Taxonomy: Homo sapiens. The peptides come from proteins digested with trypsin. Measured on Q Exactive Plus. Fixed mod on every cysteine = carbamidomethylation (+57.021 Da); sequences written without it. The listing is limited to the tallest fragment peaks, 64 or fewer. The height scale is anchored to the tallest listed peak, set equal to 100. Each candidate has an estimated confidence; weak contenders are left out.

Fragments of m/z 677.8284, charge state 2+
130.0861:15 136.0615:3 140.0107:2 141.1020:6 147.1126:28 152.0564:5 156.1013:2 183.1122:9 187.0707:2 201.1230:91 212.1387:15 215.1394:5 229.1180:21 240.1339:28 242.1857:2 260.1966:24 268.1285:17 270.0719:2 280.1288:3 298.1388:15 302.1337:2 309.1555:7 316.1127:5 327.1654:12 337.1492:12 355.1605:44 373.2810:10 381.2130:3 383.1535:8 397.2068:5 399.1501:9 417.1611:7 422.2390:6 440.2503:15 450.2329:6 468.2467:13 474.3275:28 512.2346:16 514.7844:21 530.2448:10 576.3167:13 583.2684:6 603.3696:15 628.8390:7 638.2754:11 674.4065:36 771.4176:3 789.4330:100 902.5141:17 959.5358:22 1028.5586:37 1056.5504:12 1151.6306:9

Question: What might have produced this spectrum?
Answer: DLS[Phospho]GLDAETLLK
How sure: 99%
Other candidates: n/a

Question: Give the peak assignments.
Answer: y1 147.1126, y2 260.1966, y3 373.2810, y4 474.3275, y5 603.3696, y6 674.4065, y7 789.4330, y8 902.5141, y9 959.5358, b2 229.1180, y1-NH3 130.0861, y2-H2O 242.1857, y7-H2O 771.4176, y10-H3PO4 1028.5586, y10-H3PO4²⁺ 514.7844, b3-H3PO4 298.1388, b4-H3PO4 355.1605, b5-H3PO4 468.2467, b6-H3PO4 583.2684, a2 201.1230, parent-H3PO4²⁺ 628.8390, int(DA) 187.0707, int(TL) 215.1394, int(AET) 302.1337, int(DAE) 316.1127, int(DAET) 417.1611

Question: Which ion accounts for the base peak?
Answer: You are looking at y7 at m/z 789.4330, which corresponds to the last 7 residues (DAETLLK), charge 1+.

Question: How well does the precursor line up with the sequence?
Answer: Calculated m/z 677.8287 implies an error of -0.5 ppm.

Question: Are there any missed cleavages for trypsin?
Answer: Zero missed sites.

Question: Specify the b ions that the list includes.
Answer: b2.